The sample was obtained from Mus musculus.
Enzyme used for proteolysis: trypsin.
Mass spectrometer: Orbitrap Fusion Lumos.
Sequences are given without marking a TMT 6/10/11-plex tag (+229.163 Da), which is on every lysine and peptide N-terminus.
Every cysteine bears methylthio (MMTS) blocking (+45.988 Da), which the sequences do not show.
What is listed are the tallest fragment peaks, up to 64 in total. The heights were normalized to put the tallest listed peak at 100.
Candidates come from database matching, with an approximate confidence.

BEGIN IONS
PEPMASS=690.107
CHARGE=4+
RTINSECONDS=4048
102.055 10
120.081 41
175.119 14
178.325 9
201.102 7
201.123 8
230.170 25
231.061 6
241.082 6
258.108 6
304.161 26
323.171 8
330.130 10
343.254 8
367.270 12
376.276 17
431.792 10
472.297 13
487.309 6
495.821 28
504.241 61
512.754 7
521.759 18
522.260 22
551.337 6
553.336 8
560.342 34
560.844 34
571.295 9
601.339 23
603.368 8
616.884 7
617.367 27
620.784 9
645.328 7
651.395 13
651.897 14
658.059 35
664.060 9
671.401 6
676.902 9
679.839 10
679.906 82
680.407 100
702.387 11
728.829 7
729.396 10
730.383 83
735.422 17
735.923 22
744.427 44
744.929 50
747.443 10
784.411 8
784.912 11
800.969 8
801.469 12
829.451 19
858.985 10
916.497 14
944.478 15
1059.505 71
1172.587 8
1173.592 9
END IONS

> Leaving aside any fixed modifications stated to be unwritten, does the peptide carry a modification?
Yes. Modification list: phosphorylation on S11.

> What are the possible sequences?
{"LEQQTDDLEGS[Phospho]LEQEKK": "99%"}

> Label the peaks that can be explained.
102.055 Imm-E; 230.170 whole tag; 343.254 b1; 367.270 y2++; 376.276 y1; 431.792 y3++; 472.297 b2; 487.309 y4-NH3++; 495.821 y4++; 551.337 y5-H2O++; 560.342 y5++; 560.844 y5++ 13C; 616.884 y6++; 651.395 y7-H3PO4++; 651.897 y7-H3PO4++ 13C; 679.906 y8-H3PO4++; 680.407 y8-H3PO4++ 13C; 744.427 y9-H3PO4++; 744.929 y9-H3PO4++ 13C; 784.411 y9-H2O++; 784.912 y9-H2O++ 13C; 800.969 y10-H3PO4++; 801.469 y10-H3PO4++ 13C; 1059.505 b7

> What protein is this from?
Myosin, heavy polypeptide 13, skeletal muscle (Myh13, B1AR69), residues 1031 to 1047.